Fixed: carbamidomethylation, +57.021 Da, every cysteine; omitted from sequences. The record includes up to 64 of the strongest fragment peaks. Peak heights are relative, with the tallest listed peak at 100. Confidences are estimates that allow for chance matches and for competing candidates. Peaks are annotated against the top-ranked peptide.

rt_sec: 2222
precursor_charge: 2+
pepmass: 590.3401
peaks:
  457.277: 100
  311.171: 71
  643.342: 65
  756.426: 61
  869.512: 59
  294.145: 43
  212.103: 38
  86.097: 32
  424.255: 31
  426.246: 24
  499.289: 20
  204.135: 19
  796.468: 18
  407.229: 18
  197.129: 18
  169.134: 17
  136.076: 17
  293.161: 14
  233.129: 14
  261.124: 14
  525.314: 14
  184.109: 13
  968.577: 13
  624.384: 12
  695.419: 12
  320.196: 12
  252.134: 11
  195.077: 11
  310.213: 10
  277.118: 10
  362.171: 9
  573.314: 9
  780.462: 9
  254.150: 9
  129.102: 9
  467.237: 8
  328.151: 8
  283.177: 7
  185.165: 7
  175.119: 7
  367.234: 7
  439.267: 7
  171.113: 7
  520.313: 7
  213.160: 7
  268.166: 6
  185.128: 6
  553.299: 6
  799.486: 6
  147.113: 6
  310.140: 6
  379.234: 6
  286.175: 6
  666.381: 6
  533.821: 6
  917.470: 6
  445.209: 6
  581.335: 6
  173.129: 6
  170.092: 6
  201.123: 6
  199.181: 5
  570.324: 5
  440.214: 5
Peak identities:
86.10: Imm-L/I
129.10: y1-H2O
147.11: y1
169.13: internal PV-CO
171.11: internal IG
184.11: a2
185.17: internal VL-CO
195.08: b2-NH3
197.13: internal PV
204.14: y2
212.10: b2
213.16: internal VL
254.15: internal PGV
283.18: a3
286.18: y3-NH3
293.16: b3-H2O
294.15: b3-NH3
310.21: internal PVL
311.17: b3
407.23: b4-NH3
424.26: b4
457.28: y5
520.31: b5-NH3
581.34: precursor-H2O^2
643.34: y7
756.43: y8
869.51: y9
968.58: y10
Putative IDs:
- NPVLIGEPGVGK (confidence 99%)
PTMs: none | Chemical formula: C53H90N14O16 | Calculated monoisotopic mass: 1178.6659 Da | Matched intensity: 68% | Cleavage: one end was not made by the enzyme | Order not fixed by the main ion series: N1-P2, G6-E7, P8-V10

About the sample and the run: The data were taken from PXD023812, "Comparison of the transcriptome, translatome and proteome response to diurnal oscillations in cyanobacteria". The sample originates from Synechocystis sp. PCC 6803 substr. GT-I. Experimental condition: strain: PCC 6803 substrain GT-I; material: cells; medium: BG-11; setting: turbidostat photobioreactor, artificial day-night light regime, 7% CO2. Digestion was done with trypsin. Instrument and fragmentation method: Q Exactive HF, HCD.